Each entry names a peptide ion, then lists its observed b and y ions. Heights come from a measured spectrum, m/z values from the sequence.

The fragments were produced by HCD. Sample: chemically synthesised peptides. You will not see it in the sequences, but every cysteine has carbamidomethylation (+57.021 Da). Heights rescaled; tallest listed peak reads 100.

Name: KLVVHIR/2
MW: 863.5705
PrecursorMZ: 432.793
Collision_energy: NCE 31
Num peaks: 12
175.119 18 y1+
242.186 6 b2+
262.669 2 y4++
288.203 5 y2+
312.203 5 y5++
341.255 5 b3+
368.745 5 y6++
425.262 17 y3+
440.323 3 b4+
524.330 39 y4+
623.399 100 y5+
736.483 61 y6+

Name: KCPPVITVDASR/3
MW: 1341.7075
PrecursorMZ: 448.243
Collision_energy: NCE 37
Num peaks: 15
175.119 41 y1+
242.123 3 b4++
262.151 7 y2+
289.133 12 b2+
333.188 72 y3+
348.199 2 b6++
386.186 18 b3+
448.215 100 y4+
483.238 5 b4+
547.283 36 y5+
582.307 35 b5+
648.331 58 y6+
695.391 5 b6+
761.415 14 y7+
796.439 2 b7+

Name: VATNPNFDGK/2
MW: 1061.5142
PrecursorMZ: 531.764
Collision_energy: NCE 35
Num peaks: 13
147.113 5 y1+
171.113 35 b2+
204.134 17 y2+
272.160 6 b3+
319.161 9 y3+
339.166 7 y6++
386.203 2 b4+
466.230 14 y4+
580.273 8 y5+
677.325 100 y6+
791.368 14 y7+
892.416 20 y8+
963.453 13 y9+

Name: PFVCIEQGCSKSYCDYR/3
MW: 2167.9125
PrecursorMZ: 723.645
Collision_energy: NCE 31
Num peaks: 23
175.119 29 y1+
245.128 83 b2+
338.182 100 y2+
344.197 16 b3+
504.228 10 b4+
613.240 12 y4+
648.261 10 y10++
697.316 5 b12++
712.290 12 y11++
746.354 5 b6+
776.303 13 y5+
776.811 20 y12++
833.353 22 y13++
863.335 34 y6+
913.369 58 y14++
931.434 4 b8+
962.903 69 y15++
1036.437 29 y16++
1078.462 10 y8+
1238.493 8 y9+
1295.514 16 y10+
1423.573 7 y11+
1552.615 7 y12+

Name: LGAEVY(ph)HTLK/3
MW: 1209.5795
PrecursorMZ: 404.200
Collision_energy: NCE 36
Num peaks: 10
147.113 100 y1+
171.113 32 b2+
260.197 31 y2+
361.245 39 y3+
371.170 7 y5++
420.704 22 y6++
498.303 43 y4+
741.333 78 y5+
840.402 50 y6+
969.444 5 y7+